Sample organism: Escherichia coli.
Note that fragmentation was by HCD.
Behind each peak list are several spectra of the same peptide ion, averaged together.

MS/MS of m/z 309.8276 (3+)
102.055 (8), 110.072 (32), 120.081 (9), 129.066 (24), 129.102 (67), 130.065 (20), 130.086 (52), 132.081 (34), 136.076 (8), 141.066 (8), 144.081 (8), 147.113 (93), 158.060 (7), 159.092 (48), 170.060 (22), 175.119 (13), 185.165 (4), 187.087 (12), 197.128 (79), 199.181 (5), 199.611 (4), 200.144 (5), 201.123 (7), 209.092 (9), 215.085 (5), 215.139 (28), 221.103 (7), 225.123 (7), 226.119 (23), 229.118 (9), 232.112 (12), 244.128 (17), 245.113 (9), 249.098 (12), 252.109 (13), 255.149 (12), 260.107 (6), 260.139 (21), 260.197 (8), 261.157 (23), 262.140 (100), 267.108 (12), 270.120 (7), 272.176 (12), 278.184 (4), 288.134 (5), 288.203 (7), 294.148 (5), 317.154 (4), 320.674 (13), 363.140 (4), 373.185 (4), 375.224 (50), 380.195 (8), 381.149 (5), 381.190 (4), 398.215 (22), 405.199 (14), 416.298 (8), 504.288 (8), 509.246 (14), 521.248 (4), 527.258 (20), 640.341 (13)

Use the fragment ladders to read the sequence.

The precursor at m/z 309.8276 with charge 3+ has a neutral mass of 926.461 Da.

We read the y series from the C-terminus, starting from water plus a proton (19.018):
y1 147.113: +128.095 = K
y2 261.157: +114.044 = N
y3 398.215: +137.058 = H
y4 527.258: +129.043 = E
y5 640.341: +113.083 = L/I
Beyond the last y ion, up to the whole peptide (MH+): 287.13 = possibly M + R, or T + W (order not shown)

Result: <287.13>LEHNK, incomplete where a mass is shown. Mass does not tell L from I, so L stands for either.

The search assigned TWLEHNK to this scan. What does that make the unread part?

- TW: calculated 287.127, observed 287.13
Total: 926.461 Da calculated, 926.461 Da from the precursor.

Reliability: near certain, 99%
Ion assignments: 102.06 E immonium; 110.07 H immonium; 129.10 y1-H2O; 130.09 y1-NH3; 147.11 y1; 159.09 W immonium; 199.61 y3²⁺; 244.13 y2-NH3; 260.14 a2; 261.16 y2; 288.13 b2; 320.67 y5²⁺; 363.14 EHN-H2O internal; 380.20 LEH internal; 381.15 EHN internal; 381.19 y3-NH3; 398.22 y3; 405.20 y6-NH3²⁺; 509.25 y4-H2O; 527.26 y4; 640.34 y5